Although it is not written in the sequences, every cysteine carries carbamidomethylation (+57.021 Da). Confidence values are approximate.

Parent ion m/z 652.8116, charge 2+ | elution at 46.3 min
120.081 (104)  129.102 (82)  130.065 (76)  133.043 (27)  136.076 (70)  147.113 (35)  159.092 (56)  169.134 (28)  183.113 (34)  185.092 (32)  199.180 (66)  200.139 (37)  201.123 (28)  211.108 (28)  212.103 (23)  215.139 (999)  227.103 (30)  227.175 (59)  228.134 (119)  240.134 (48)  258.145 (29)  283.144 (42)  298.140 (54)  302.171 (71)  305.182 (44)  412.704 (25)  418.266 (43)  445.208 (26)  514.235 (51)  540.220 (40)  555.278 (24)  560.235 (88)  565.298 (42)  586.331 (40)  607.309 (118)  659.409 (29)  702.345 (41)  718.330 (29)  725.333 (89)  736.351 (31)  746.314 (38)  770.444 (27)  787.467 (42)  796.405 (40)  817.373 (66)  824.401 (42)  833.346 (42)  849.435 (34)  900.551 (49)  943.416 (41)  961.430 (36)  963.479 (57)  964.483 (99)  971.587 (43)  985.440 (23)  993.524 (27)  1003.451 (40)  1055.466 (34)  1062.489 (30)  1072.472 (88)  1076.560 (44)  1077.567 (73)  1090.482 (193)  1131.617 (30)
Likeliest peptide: KEPEAFDWSPV [99%]
Formula: C61H85N13O19
Calculated mass: 1303.6085 Da
Matched intensity: 50%
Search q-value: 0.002
Source protein: Nicotinamide N-methyltransferase (NNMT, P40261)
Taxon: Homo sapiens
Observed mass: 1303.609 Da
Cleavage: one end was not made by the enzyme
Residues the ladder does not order: K1-E2, P3-A5, P10-V11
Matched peaks: y2 at 215.139, b9 at 1090.482, immonium F at 120.081, internal PEAFD at 560.235, b9-H2O at 1072.472, y3 at 302.171, b7 at 817.373, immonium W at 159.092, internal PEA at 298.140, b2-H2O at 240.134, b6 at 702.345, b8 at 1003.451, internal PEAFDW at 746.314, internal SP at 185.092, a9 at 1062.489, internal EP at 227.103, b2 at 258.145, internal PEAF at 445.208, b5 at 555.278, b8-H2O at 985.440

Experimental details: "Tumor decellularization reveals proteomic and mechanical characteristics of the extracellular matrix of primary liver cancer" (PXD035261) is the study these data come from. The sample comes from Homo sapiens. Proteins were cut into peptides with trypsin. Instrument: Orbitrap Fusion Lumos, HCD.